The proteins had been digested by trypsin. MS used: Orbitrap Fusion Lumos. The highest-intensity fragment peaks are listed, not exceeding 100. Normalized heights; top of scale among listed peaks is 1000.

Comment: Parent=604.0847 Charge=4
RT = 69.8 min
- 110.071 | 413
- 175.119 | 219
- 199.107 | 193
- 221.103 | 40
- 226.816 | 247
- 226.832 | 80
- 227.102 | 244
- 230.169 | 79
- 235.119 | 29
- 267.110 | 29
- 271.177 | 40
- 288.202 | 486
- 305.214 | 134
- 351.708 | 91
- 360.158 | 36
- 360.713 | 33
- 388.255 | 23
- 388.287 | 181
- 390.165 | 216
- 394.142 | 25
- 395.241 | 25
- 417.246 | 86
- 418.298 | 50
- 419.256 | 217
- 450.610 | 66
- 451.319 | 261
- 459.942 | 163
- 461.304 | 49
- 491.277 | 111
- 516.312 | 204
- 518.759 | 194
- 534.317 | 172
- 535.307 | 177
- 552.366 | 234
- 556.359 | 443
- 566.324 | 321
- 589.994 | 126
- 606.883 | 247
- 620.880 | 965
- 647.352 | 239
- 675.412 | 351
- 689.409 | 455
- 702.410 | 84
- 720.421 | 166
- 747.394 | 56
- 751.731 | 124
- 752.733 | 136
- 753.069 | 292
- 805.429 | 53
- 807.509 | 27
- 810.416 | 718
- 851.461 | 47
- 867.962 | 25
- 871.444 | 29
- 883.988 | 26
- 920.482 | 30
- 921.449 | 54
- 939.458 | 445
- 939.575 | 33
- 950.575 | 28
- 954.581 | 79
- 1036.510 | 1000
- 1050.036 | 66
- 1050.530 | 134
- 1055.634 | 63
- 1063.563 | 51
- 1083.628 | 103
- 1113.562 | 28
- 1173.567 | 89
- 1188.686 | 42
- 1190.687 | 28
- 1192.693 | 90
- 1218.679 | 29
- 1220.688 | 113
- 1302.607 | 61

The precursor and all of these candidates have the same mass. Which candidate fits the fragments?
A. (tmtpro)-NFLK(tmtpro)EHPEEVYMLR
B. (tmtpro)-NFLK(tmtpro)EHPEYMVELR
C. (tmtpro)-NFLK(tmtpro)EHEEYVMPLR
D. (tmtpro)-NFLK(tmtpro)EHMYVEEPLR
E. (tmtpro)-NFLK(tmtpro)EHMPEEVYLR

Choice B, (tmtpro)-NFLK(tmtpro)EHPEYMVELR.

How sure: 99%
Ion assignments: 110.071 -> imm H | 175.119 -> y1 | 199.107 -> internal-PE-28 | 227.102 -> internal-PE | 235.119 -> internal-HP | 267.110 -> internal-EH | 271.177 -> y2-17 | 288.202 -> y2 | 305.214 -> tag ion | 360.158 -> internal-MVE | 390.165 -> internal-PEY | 417.246 -> y3 | 419.256 -> b1 | 459.942 -> b6^3 | 516.312 -> y4 | 518.759 -> y8^2 | 535.307 -> b8^3 | 556.359 -> b4^2 | 566.324 -> b2 | 620.880 -> b5^2 | 647.352 -> y5 | 689.409 -> b6^2 | 810.416 -> y6 | 867.962 -> y11^2 | 883.988 -> b9^2 | 921.449 -> y7-18 | 939.458 -> y7 | 1036.510 -> y8 | 1063.563 -> b12^2 | 1173.567 -> y9 | 1302.607 -> y10